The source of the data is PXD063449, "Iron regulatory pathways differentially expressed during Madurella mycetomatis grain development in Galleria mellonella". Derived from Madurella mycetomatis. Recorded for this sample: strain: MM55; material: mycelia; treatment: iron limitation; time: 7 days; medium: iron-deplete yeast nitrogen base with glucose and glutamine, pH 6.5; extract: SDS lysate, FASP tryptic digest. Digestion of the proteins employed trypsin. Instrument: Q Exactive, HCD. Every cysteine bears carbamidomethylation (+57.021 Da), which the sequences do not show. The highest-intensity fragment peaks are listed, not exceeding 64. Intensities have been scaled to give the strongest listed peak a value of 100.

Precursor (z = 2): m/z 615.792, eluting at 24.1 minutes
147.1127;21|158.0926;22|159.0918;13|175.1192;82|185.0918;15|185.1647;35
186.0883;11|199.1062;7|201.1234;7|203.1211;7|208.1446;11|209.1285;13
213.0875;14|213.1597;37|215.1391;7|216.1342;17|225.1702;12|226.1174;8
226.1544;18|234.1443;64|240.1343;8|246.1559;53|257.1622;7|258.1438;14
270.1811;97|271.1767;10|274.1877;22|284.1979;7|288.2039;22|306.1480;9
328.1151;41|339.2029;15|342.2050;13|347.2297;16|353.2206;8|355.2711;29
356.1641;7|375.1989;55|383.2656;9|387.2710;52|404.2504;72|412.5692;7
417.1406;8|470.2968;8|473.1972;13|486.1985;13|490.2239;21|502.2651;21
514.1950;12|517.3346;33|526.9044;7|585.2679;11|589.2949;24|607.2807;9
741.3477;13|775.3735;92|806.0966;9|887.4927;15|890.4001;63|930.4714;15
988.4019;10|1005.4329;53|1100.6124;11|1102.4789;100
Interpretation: KPDDWVDEAR
Estimated confidence: very strong
Lower-ranked matches: none
PTMs: none
Chemical formula: C53H79N15O19
Monoisotopic mass: 1229.5677 Da
Intensity explained: 48%
Species: Madurella mycetomatis
Neutral mass: 1229.569 Da
Order not fixed by the main ion series: none
Peak identities: 158.0926 is y1-NH3; 159.0918 is imm(W); 175.1192 is y1; 185.0918 is internal PD-CO; 208.1446 is b2-H2O; 209.1285 is b2-NH3; 213.0875 is internal PD; 226.1544 is b2; 246.1559 is y2; 328.1151 is internal PDD; 375.1989 is y3; 417.1406 is internal DDW; 473.1972 is y4-NH3; 490.2239 is y4; 514.1950 is internal PDDW; 589.2949 is y5; 607.2807 is precursor-NH3^2; 775.3735 is y6; 890.4001 is y7; 988.4019 is y8-NH3; 1005.4329 is y8; 1102.4789 is y9